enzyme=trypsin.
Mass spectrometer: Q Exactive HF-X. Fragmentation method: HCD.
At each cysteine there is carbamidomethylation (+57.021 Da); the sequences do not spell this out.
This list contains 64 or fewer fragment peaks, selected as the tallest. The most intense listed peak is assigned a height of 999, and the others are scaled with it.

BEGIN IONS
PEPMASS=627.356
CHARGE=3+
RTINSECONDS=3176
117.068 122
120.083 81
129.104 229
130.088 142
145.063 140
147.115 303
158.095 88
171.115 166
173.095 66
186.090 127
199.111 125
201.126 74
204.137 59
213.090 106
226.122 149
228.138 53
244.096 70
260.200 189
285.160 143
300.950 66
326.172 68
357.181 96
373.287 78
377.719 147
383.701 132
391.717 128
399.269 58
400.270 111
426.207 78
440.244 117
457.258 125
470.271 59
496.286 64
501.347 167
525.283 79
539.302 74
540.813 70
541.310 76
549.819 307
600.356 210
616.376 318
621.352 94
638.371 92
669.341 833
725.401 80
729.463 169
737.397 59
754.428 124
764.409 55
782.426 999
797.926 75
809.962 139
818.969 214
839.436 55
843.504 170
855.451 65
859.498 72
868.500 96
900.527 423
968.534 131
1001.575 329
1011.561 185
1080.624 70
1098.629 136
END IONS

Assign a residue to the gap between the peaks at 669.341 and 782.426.
The difference is 113.085, which corresponds to leucine or isoleucine (L/I), residue mass 113.084.

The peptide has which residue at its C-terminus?
Lysine, i.e. K.

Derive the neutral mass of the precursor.
Computed: 1879.046 Da. Method: (m/z − 1.00728) × 3.

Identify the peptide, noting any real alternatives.
* GSVGRPDLPTGNLDQLLK - very high, 99%

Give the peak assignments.
117.068 [a2] | 129.104 [y1-H2O] | 130.088 [y1-NH3] | 145.063 [b2] | 147.115 [y1] | 171.115 [internal PT-CO] | 199.111 [internal PT] | 213.090 [internal PD] | 226.122 [b3-H2O] | 228.138 [internal NL] | 244.096 [internal DQ] | 260.200 [y2] | 285.160 [internal GNL] | 326.172 [b7-H2O++] | 357.181 [internal LDQ] | 373.287 [y3] | 391.717 [b8++] | 440.244 [b9++] | 457.258 [b5] | 470.271 [internal LDQL] | 501.347 [y4] | 540.813 [y10-H2O++] | 541.310 [y10-NH3++] | 549.819 [y10++] | 616.376 [y5] | 621.352 [precursor-H2O+++] | 669.341 [b7] | 729.463 [y6] | 754.428 [a8] | 764.409 [b8-H2O] | 782.426 [b8] | 809.962 [y15-H2O++] | 818.969 [y15++] | 843.504 [y7] | 859.498 [y16-H2O++] | 868.500 [y16++] | 900.527 [y8] | 1001.575 [y9] | 1080.624 [y10-H2O] | 1098.629 [y10]

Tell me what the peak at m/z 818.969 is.
Peak m/z 818.969 -> y15++: the last 15 residues (GRPDLPTGNLDQLLK), charge 2+.

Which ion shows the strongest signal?
Peak at m/z 782.426, assigned b8: the first 8 residues (GSVGRPDL), charge 1+.

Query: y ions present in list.
y1, y2, y3, y4, y5, y6, y7, y8, y9, y10, y15 and y16.